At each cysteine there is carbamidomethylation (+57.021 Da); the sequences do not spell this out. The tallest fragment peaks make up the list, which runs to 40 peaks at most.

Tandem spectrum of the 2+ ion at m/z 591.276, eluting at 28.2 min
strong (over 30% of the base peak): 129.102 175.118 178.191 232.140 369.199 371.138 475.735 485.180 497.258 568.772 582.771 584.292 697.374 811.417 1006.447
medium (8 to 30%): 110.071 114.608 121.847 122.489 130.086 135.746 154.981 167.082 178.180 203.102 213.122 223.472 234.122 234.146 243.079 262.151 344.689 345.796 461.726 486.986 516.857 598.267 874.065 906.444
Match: [Glu->pyro-Glu]-EMQNLSQHGR [0.75]
Measured neutral mass: 1180.537 Da
Peak identities: 110.071 = imm(H) | 175.118 = y1+ | 232.140 = y2+ | 243.079 = b2+ | 369.199 = y3+ | 371.138 = b3+ | 461.726 = y8-NH3++ | 485.180 = b4+ | 497.258 = y4+ | 582.771 = prec-NH3++ | 584.292 = y5+ | 598.267 = b5+ | 697.374 = y6+ | 811.417 = y7+

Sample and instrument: Species: Homo sapiens. Conditions of this sample: material: retinal pigment epithelium, organelle-enriched fraction; clinical group: no AMD (Minnesota Grading System stage 1). Protein cleavage by trypsin. Acquisition instrument: Orbitrap Fusion Lumos.